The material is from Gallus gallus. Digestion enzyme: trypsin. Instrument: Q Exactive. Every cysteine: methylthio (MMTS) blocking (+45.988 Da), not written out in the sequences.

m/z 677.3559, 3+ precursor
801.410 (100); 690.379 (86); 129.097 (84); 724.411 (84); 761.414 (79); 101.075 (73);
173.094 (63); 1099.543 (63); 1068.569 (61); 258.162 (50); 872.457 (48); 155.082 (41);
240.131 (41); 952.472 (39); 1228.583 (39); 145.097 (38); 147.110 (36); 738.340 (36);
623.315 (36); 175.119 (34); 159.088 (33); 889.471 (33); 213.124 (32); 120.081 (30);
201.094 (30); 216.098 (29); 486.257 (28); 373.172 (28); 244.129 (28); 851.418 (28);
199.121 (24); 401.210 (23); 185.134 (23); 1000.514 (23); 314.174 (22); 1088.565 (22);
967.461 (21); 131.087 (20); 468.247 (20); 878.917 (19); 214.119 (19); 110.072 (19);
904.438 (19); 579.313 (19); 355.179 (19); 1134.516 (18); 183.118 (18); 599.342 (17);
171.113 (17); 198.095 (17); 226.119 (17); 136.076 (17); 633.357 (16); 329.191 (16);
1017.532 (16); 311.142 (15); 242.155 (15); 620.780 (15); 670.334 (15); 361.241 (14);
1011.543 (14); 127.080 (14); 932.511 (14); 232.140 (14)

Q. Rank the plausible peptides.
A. TAAELLQSQAQQAGGSQTLK
Confidence: 0.99

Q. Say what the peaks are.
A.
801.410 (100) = unassigned; 690.379 (86) = y7; 129.097 (84) = unassigned; 724.411 (84) = unassigned; 761.414 (79) = y8; 101.075 (73) = unassigned;
173.094 (63) = b2; 1099.543 (63) = unassigned; 1068.569 (61) = unassigned; 258.162 (50) = unassigned; 872.457 (48) = y9-NH3; 155.082 (41) = b2-H2O;
240.131 (41) = unassigned; 952.472 (39) = unassigned; 1228.583 (39) = unassigned; 145.097 (38) = a2; 147.110 (36) = unassigned; 738.340 (36) = unassigned;
623.315 (36) = unassigned; 175.119 (34) = unassigned; 159.088 (33) = unassigned; 889.471 (33) = y9; 213.124 (32) = unassigned; 120.081 (30) = unassigned;
201.094 (30) = unassigned; 216.098 (29) = unassigned; 486.257 (28) = b5; 373.172 (28) = b4; 244.129 (28) = b3; 851.418 (28) = unassigned;
199.121 (24) = unassigned; 401.210 (23) = unassigned; 185.134 (23) = unassigned; 1000.514 (23) = y10-NH3; 314.174 (22) = unassigned; 1088.565 (22) = y11;
967.461 (21) = unassigned; 131.087 (20) = unassigned; 468.247 (20) = b5-H2O; 878.917 (19) = unassigned; 214.119 (19) = unassigned; 110.072 (19) = unassigned;
904.438 (19) = unassigned; 579.313 (19) = unassigned; 355.179 (19) = unassigned; 1134.516 (18) = unassigned; 183.118 (18) = unassigned; 599.342 (17) = b6;
171.113 (17) = unassigned; 198.095 (17) = unassigned; 226.119 (17) = b3-H2O; 136.076 (17) = unassigned; 633.357 (16) = y6; 329.191 (16) = unassigned;
1017.532 (16) = y10; 311.142 (15) = unassigned; 242.155 (15) = unassigned; 620.780 (15) = unassigned; 670.334 (15) = unassigned; 361.241 (14) = y3;
1011.543 (14) = unassigned; 127.080 (14) = unassigned; 932.511 (14) = unassigned; 232.140 (14) = unassigned